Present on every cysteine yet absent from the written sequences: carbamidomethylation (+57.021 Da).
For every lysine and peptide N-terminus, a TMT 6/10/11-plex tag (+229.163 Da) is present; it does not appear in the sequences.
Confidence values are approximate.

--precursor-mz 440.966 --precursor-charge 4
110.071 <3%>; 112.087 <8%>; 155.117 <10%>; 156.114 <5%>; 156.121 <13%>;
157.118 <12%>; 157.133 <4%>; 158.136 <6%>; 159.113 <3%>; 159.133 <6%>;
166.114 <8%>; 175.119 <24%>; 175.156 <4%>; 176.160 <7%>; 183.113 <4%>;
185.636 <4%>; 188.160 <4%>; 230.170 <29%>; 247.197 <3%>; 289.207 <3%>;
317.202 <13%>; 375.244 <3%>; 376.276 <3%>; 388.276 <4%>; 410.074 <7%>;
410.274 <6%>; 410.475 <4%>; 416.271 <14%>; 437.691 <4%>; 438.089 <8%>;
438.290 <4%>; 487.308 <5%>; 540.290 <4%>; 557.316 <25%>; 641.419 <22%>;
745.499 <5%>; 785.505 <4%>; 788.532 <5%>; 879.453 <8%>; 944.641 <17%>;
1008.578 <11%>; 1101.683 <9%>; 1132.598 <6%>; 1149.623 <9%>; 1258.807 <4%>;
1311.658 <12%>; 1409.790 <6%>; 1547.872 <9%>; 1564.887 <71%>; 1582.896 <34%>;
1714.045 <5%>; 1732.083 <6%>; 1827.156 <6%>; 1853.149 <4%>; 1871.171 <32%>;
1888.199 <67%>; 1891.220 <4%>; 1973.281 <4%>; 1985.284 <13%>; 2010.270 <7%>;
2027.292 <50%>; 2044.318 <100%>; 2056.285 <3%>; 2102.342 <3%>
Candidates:
  SVAS[Phospho]LNRS[Phospho]PERR (prob. 0.90)
Molecular formula: C63[13C]4H120N23[15N]O27P2 | Monoisotopic mass: 1759.8335 Da | Matched intensity: 17% | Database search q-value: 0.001 | From protein: Tyrosine-protein phosphatase non-receptor type 13 (PTPN13, Q12923) | Position in protein: 1026-1037 | Taxon: Homo sapiens | Observed mass: 1759.835 Da
Ion assignments: imm R-NH3 at 112.087, y2++ at 166.114, y1+ at 175.119, cleaved tag at 230.170, a1+ at 289.207, b1+ at 317.202, a2+ at 388.276, b2+ at 416.271, b3+ at 487.308, y4-NH3+ at 540.290, y4+ at 557.316

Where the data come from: Source organism: Homo sapiens. Experimental condition: strain: SPC2 induced pluripotent stem cell line; material: iPSC-derived alveolar epithelial type 2 cells; time: day 113 of differentiation; medium: CK+DCI medium, 3D Matrigel alveolospheres. Digested with trypsin. Mass spectrometer used: Q Exactive HF-X. Fragments with a clear isotope pattern were recalculated as singly charged ions.